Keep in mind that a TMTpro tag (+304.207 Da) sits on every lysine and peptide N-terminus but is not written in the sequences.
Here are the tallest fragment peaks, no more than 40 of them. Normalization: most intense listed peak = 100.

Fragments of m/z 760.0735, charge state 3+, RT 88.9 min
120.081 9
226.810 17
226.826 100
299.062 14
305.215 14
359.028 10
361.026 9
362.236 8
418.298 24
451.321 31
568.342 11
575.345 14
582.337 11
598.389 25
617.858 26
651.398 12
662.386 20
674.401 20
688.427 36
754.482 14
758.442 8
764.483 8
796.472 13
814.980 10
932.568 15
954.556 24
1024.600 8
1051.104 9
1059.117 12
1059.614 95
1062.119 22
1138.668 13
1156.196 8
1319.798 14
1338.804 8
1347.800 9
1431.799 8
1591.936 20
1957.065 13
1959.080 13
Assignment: LPM(ox)PTDSEFWGVFK
Probability: 0.90
PTMs: oxidation on M3; Molecular formula: C95[13C]14H162N18[15N]4O28S; Calculated mass: 2277.2001 Da; Precursor mass error: -0.6 ppm; Bonds covered: 5 of 13; Organism: Bdellovibrio bacteriovorus; Order taken from the database: P2-M3, P4-W10, G11-V12
Identified fragments:
* 120.08 = immonium F
* 305.22 = intact tag
* 418.30 = b1
* 451.32 = y1
* 598.39 = y2
* 662.39 = b3
* 754.48 = y4

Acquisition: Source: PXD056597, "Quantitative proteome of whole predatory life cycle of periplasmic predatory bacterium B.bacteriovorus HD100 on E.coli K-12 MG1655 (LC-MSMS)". The origin of the sample is Bdellovibrio bacteriovorus HD100. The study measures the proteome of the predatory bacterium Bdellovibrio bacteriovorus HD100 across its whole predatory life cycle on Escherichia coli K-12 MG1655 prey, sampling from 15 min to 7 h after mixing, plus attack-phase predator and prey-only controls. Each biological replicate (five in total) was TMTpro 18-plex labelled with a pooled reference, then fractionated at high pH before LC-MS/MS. Recorded for this sample: strain: HD100 and K-12 MG1655; material: cell pellet; genotype: wild type; medium: Ca/HEPES buffer. The protease used was trypsin. Spectra were acquired on Orbitrap Fusion Lumos.